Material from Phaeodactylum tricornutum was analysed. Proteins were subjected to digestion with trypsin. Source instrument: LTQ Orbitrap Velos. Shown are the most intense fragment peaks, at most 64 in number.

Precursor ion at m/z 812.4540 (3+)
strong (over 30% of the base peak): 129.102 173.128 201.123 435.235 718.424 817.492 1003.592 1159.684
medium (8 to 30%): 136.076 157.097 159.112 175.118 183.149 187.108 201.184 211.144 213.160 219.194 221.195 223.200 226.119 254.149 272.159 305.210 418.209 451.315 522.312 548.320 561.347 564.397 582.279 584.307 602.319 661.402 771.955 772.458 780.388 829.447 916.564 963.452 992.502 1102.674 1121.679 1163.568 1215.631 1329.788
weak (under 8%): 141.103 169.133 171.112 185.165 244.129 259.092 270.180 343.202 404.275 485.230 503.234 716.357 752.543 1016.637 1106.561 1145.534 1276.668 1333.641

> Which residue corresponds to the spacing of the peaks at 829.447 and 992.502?
The step is 163.055; tyrosine (Y) has residue mass 163.063 and matches it.

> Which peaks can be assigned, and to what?
718.424: y6 | 817.492: y7 | 1003.592: y9 | 1159.684: y11 | 173.128: a2 | 435.235: y3 | 201.123: b2 | 129.102: internal GV-CO | 548.320: y4 | 175.118: y1 | 418.209: y3-NH3 | 136.076: Y immonium | 916.564: y8 | 661.402: y5 | 157.097: internal GV | 1163.568: b13 | 226.119: internal SGV-H2O | 272.159: b3 | 159.112: internal VS-CO | 183.149: internal IP-CO | 187.108: internal VS | 211.144: internal IP | 1329.788: y13 | 584.307: b7-H2O | 602.319: b7 | 254.149: b3-H2O | 992.502: b11 | 829.447: b10 | 171.112: internal VA | 270.180: internal IGV | 244.129: internal SGV | 716.357: b9 | 485.230: b6-H2O

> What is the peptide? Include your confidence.
TVASSGVGGLYNGIGVSVVGIIPYR (high, 99%)

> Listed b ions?
b2, b3, b7, b9, b10, b11 and b13.

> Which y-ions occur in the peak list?
y1, y3, y4, y5, y6, y7, y8, y9, y11 and y13.

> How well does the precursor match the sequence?
Taking 812.4479 as the calculated m/z, the error equals +7.5 ppm.